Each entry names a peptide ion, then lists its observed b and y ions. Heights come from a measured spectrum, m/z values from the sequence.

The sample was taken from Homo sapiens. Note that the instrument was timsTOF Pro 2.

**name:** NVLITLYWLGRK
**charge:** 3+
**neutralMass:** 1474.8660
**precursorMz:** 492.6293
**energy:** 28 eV
[327.2027, 85%] "b3"
[360.2354, 69%] "y3"
[411.7347, 82%] "y6++"
[468.2767, 71%] "y7++"
[473.3195, 59%] "y4"
[518.8005, 67%] "y8++"
[541.3344, 69%] "b5"
[575.3426, 88%] "y9++"
[631.8846, 100%] "y10++"
[659.3987, 62%] "y5"
[822.4621, 95%] "y6"
[935.5461, 70%] "y7"
[1036.5939, 44%] "y8"
[1149.6779, 26%] "y9"

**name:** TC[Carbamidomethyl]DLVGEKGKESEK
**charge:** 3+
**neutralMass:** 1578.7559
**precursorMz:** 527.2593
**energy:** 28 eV
[377.1125, 20%] "b3"
[492.2300, 28%] "y4"
[496.2564, 23%] "y9++"
[545.7906, 100%] "y10++"
[602.3326, 35%] "y11++"
[620.3250, 32%] "y5"
[659.8461, 95%] "y12++"
[677.3464, 32%] "y6"
[717.3325, 22%] "b13++"
[739.8614, 42%] "y13++"
[805.4414, 22%] "y7"
[991.5055, 13%] "y9"

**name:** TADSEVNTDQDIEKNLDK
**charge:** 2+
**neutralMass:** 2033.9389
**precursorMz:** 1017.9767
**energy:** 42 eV
[489.2667, 100%] "y4"
[504.1936, 64%] "b5"
[617.3617, 34%] "y5"
[717.3050, 18%] "b7"
[859.4883, 45%] "y7"
[933.3796, 48%] "b9"
[974.5153, 46%] "y8"
[1102.5739, 41%] "y9"

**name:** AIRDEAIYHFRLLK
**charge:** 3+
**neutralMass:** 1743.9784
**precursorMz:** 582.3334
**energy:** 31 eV
[407.2583, 100%] "y6++"
[535.2749, 83%] "b9++"
[580.8506, 85%] "y9++"
[585.2991, 36%] "b5"
[645.3719, 72%] "y10++"
[656.3362, 39%] "b6"
[676.4504, 29%] "y5"
[769.4203, 45%] "b7"
[780.9359, 74%] "y12++"
[799.9437, 53%] "b13++"
[813.5094, 66%] "y6"
[932.4836, 52%] "b8"

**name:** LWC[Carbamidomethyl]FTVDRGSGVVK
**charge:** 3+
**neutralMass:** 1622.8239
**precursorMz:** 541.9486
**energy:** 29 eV
[246.1812, 25%] "y2"
[300.1707, 100%] "b2"
[458.7642, 41%] "y9++"
[460.2013, 27%] "b3"
[509.2880, 58%] "y10++"
[582.8222, 10%] "y11++"
[662.8375, 63%] "y12++"
[702.4257, 37%] "y7"
[755.8772, 62%] "y13++"
[817.4526, 44%] "y8"
[916.5211, 24%] "y9"
[1017.5687, 69%] "y10"
[1164.6372, 21%] "y11"

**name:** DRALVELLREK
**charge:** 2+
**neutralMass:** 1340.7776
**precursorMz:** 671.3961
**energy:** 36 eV
[343.1725, 85%] "b3"
[545.3406, 50%] "y4"
[555.3250, 100%] "b5"
[684.3675, 61%] "b6"
[787.4672, 95%] "y6"
[886.5356, 40%] "y7"
[910.5356, 78%] "b8"
[1070.6569, 46%] "y9"

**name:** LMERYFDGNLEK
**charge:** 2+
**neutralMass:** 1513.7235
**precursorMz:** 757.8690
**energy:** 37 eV
[389.2395, 86%] "y3"
[530.2755, 75%] "b4"
[560.3038, 93%] "y5"
[840.4073, 60%] "b6"
[955.4342, 100%] "b7"
[1012.4557, 95%] "b8"
[1126.4987, 26%] "b9"
[1368.6252, 86%] "b11"

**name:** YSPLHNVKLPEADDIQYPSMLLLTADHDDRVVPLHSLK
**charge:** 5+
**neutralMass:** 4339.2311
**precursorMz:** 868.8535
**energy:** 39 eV
[524.8349, 54%] "y9++"
[526.7980, 51%] "b9++"
[582.3484, 44%] "y10++"
[694.4246, 32%] "y6"
[708.3913, 46%] "y12++"
[732.8777, 52%] "b13++"
[790.3912, 63%] "b14++"
[801.4233, 62%] "y14++"
[811.4097, 19%] "b7"
[846.9332, 15%] "b15++"
[851.9472, 55%] "y15++"
[908.4892, 57%] "y16++"
[910.9625, 100%] "b16++"
[939.5047, 52%] "b8"
[965.0312, 57%] "y17++"
[992.4942, 59%] "b17++"
[1021.5733, 33%] "y18++"
[1041.0205, 68%] "b18++"
[1052.5887, 21%] "b9"
[1150.0568, 55%] "b20++"
[1179.1360, 27%] "y21++"
[1206.5989, 46%] "b21++"
[1260.6676, 49%] "y22++"
[1263.1409, 45%] "b22++"
[1381.2389, 40%] "y24++"

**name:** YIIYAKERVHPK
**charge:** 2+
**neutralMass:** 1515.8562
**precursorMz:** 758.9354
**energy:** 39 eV
[244.1656, 89%] "y2"
[277.1547, 43%] "b2"
[381.2245, 58%] "y3"
[390.2387, 76%] "b3"
[480.2929, 39%] "y4"
[553.3021, 80%] "b4"
[636.3940, 45%] "y5"
[765.4366, 73%] "y6"
[893.5316, 100%] "y7"
[964.5687, 61%] "y8"
[1127.6320, 51%] "y9"
[1240.7161, 53%] "y10"
[1273.7052, 77%] "b10"

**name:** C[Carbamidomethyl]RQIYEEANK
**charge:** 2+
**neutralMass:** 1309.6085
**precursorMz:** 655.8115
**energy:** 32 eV
[558.2817, 56%] "b4"
[850.3876, 48%] "b6"
[866.4254, 100%] "y7"
[979.4302, 76%] "b7"
[1050.4673, 64%] "b8"

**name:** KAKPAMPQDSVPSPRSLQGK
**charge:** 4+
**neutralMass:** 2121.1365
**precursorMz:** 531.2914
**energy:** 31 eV
[328.2343, 26%] "b3"
[332.1928, 31%] "y3"
[393.2350, 89%] "y7++"
[436.7511, 56%] "y8++"
[445.2769, 74%] "y4"
[485.2774, 49%] "y9++"
[496.3242, 49%] "b5"
[532.3090, 55%] "y5"
[578.3276, 21%] "y11++"
[627.3647, 86%] "b6"
[635.8411, 87%] "y12++"
[688.4100, 67%] "y6"
[699.8704, 54%] "y13++"
[724.4174, 27%] "b7"
[748.3968, 72%] "y14++"
[785.4628, 36%] "y7"
[852.4760, 36%] "b8"
[872.4948, 38%] "y8"
[967.5030, 30%] "b9"
[969.5476, 100%] "y9"
[1054.5350, 22%] "b10"
[1068.6160, 20%] "y10"
[1155.6481, 12%] "y11"
[1398.7335, 30%] "y13"